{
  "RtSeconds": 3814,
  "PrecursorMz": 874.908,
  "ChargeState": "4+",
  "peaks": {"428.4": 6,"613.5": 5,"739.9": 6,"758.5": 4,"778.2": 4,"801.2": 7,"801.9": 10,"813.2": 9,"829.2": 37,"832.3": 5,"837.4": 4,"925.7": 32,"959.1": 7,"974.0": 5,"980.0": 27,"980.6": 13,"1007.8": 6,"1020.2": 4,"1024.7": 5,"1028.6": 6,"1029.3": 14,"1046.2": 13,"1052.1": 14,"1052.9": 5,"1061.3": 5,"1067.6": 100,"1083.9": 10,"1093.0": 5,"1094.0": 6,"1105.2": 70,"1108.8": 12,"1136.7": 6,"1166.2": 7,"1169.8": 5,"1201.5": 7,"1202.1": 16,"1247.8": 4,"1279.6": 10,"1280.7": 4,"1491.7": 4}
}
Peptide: ALIDM(ox)YSEGVADLGEMIM(diox)HFPLC(cam)PPAEKDAK [45%] / ALIDM(ox)YSEGVADLGEM(diox)IMHFPLC(cam)PPAEKDAK [45%]
Source protein: Glutathione S-transferase A1 (GSTA1, Q28035) | Protein's organism: Bos taurus | Measured neutral mass: 3495.603 Da
Annotation for the leading candidate:
428.4: y8 2+
613.5: y11 2+
758.5: y7
801.9: y21 3+
925.7: y25 3+
959.1: y16 2+
980.0: y26 3+
1052.1: y18 2+
1067.6: y28 3+ or a10
1105.2: y29 3+
1108.8: y19 2+
1166.2: y20 2+
1201.5: y21 2+
1279.6: y23 2+
1491.7: y13-H2O

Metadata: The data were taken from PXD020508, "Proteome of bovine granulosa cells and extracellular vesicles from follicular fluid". Sample source (organism): Bos taurus. Experimental condition: material: granulosa cells; setting: small antral follicles 3-6 mm; extract: SDS-PAGE 10 bands, in-gel trypsin digest. The peptides come from proteins digested with trypsin. For these measurements the instrument was LTQ Orbitrap Velos. Fragment tolerance: 0.5 m/z.